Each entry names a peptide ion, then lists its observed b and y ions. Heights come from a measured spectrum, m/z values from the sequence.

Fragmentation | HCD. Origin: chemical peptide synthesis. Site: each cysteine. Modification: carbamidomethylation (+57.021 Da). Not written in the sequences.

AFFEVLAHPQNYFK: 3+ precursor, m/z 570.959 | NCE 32
147.113   190 y(1)+
219.113   559 b(2)+
294.181   200 y(2)+
366.181   60 b(3)+
398.703   70 y(6)++
457.245   60 y(3)+
458.240   30 b(8)++
467.233   220 y(7)++
495.224   30 b(4)+
502.751   130 y(8)++
559.293   320 y(9)++
571.287   100 y(4)+
608.827   569 y(10)++
673.349   450 y(11)++
699.346   60 y(5)+
746.883   709 y(12)++
796.399   999 y(6)+
820.417   30 y(13)++
933.458   250 y(7)+
1004.495   230 y(8)+
1117.579   130 y(9)+
1216.647   60 y(10)+

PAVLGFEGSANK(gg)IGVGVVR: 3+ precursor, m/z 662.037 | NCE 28
169.097   330 b(2)+
175.119   80 y(1)+
268.166   380 b(3)+
274.187   50 y(2)+
373.256   20 y(3)+
381.250   140 b(4)+
430.277   250 y(4)+
438.271   50 b(5)+
471.298   80 y(8)++
528.320   50 y(9)++
529.346   100 y(5)+
563.838   20 y(10)++
585.340   70 b(6)+
586.367   999 y(6)+
607.354   20 y(11)++
635.865   80 y(12)++
643.330   170 b(12)++
699.451   420 y(7)+
699.872   40 b(13)++
714.382   100 b(7)+
728.383   20 b(14)++
771.404   30 b(8)+
773.920   90 y(14)++
802.431   340 y(15)++
858.436   40 b(9)+
858.973   250 y(16)++
908.507   170 y(17)++
929.473   40 b(10)+
941.589   60 y(8)+
944.026   60 y(18)++
1043.516   40 b(11)+
1055.632   70 y(9)+
1126.669   40 y(10)+
1213.701   20 y(11)+
1270.723   50 y(12)+
1285.654   20 b(12)+
1399.765   10 y(13)+

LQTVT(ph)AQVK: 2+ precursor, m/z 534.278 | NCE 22
147.113   70 y(1)+
242.150   669 b(2)+
246.181   40 y(2)+
343.198   90 b(3)+
374.240   40 y(3)+
413.707   10 y(7)++
442.266   20 b(4)+
445.277   50 y(4)+
477.736   110 y(8)++
626.291   90 y(5)+
725.359   130 y(6)+
822.376   30 b(7)+
826.407   999 y(7)+
921.444   20 b(8)+
954.466   10 y(8)+

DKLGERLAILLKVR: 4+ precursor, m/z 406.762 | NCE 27
175.119   50 y(1)+
201.645   50 y(3)++
244.129   60 b(2)+
258.187   80 y(4)++
274.187   200 y(2)+
314.729   60 y(5)++
357.213   40 b(3)+
361.257   20 y(9)+++
371.271   20 y(6)++
402.282   460 y(3)+
423.278   310 y(11)+++
442.253   130 b(8)++
460.973   999 y(12)+++
498.795   280 b(9)++
503.671   40 y(13)+++
515.366   290 y(4)+
555.338   130 b(10)++
605.903   10 y(10)++
628.450   80 y(5)+
634.414   60 y(11)++
883.500   30 b(8)+
996.584   40 b(9)+
1109.668   20 b(10)+

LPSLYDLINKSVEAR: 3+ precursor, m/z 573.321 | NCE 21
211.144   143 b(2)+
246.156   71 y(2)+
515.306   71 y(9)++
561.299   71 y(5)+
574.324   999 b(5)+
654.351   143 y(11)++
754.409   500 y(13)++
802.936   214 y(14)++
803.437   285 y(7)+

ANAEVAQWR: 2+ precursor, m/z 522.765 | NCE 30
175.119   120 y(1)+
186.087   639 b(2)+
257.124   270 b(3)+
330.185   30 y(5)++
361.198   170 y(2)+
386.167   120 b(4)+
485.235   30 b(5)+
489.257   210 y(3)+
560.294   999 y(4)+
659.362   989 y(5)+
788.405   559 y(6)+
859.442   679 y(7)+

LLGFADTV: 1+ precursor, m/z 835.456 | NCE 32
118.086   10 y(1)+
219.134   230 y(2)+
227.175   729 b(2)+
284.197   999 b(3)+
405.198   50 y(4)+
431.265   180 b(4)+
502.302   120 b(5)+
552.266   60 y(5)+
609.288   70 y(6)+
617.329   160 b(6)+
718.377   90 b(7)+
722.372   40 y(7)+

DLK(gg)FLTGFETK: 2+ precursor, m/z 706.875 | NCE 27
147.113   50 y(1)+
229.118   40 b(2)+
248.160   140 y(2)+
366.208   10 b(5)++
377.203   70 y(3)+
471.256   709 b(3)+
524.271   50 y(4)+
581.293   270 y(5)+
592.819   749 y(9)++
618.325   150 b(4)+
649.361   130 y(10)++
682.341   410 y(6)+
731.409   110 b(5)+
795.425   430 y(7)+
832.456   60 b(6)+
889.478   10 b(7)+
942.493   999 y(8)+
1036.546   20 b(8)+
1165.589   30 b(9)+
1184.631   120 y(9)+
1266.636   20 b(10)+

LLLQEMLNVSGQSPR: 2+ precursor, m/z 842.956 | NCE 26
175.119   71 y(1)+
227.175   482 b(2)+
272.172   161 y(2)+
340.259   125 b(3)+
359.204   232 y(3)+
468.318   125 b(4)+
487.262   89 y(4)+
544.284   464 y(5)+
597.361   178 b(5)+
631.316   999 y(6)+
673.330   143 y(12)++
728.401   232 b(6)+
729.872   214 y(13)++
730.384   660 y(7)+
841.485   143 b(7)+
844.427   874 y(8)+
955.528   89 b(8)+
957.511   571 y(9)+
1054.597   161 b(9)+
1088.552   464 y(10)+
1141.629   71 b(10)+
1217.594   482 y(11)+
1345.653   196 y(12)+
1458.737   107 y(13)+

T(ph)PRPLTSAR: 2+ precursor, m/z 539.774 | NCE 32
175.119   30 y(1)+
400.741   20 y(7)++
449.267   999 y(8)++
644.373   100 y(6)+

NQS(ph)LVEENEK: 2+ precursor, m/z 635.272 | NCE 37
147.113   290 y(1)+
243.109   300 b(2)+
276.155   230 y(2)+
390.198   430 y(3)+
410.107   80 b(3)+
519.241   470 y(4)+
648.284   999 y(5)+
747.352   729 y(6)+
860.436   290 y(7)+

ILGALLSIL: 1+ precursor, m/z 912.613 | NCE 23
245.186   45 y(2)+
355.234   379 b(4)+
445.302   45 y(4)+
468.318   893 b(5)+
558.386   91 y(5)+
581.402   605 b(6)+
668.434   999 b(7)+
686.445   45 y(7)+
781.518   696 b(8)+

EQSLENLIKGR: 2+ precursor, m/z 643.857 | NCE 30
232.140   50 y(2)+
258.108   230 b(2)+
345.140   110 b(3)+
360.235   410 y(3)+
415.248   60 y(7)++
458.225   30 b(4)+
471.790   60 y(8)++
473.319   300 y(4)+
515.306   270 y(9)++
579.336   120 y(10)++
586.404   170 y(5)+
700.446   549 y(6)+
814.394   40 b(7)+
829.489   639 y(7)+
942.573   270 y(8)+
1029.605   999 y(9)+

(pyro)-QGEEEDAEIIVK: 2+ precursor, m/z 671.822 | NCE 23
147.113   470 y(1)+
169.061   50 b(2)+
246.181   509 y(2)+
298.103   310 b(3)+
359.265   490 y(3)+
427.146   380 b(4)+
472.349   280 y(4)+
523.274   90 y(9)++
556.189   270 b(5)+
601.392   290 y(5)+
742.253   240 b(7)+
787.456   999 y(7)+
871.295   310 b(8)+
916.499   440 y(8)+
984.379   220 b(9)+
1045.541   70 y(9)+
1097.463   120 b(10)+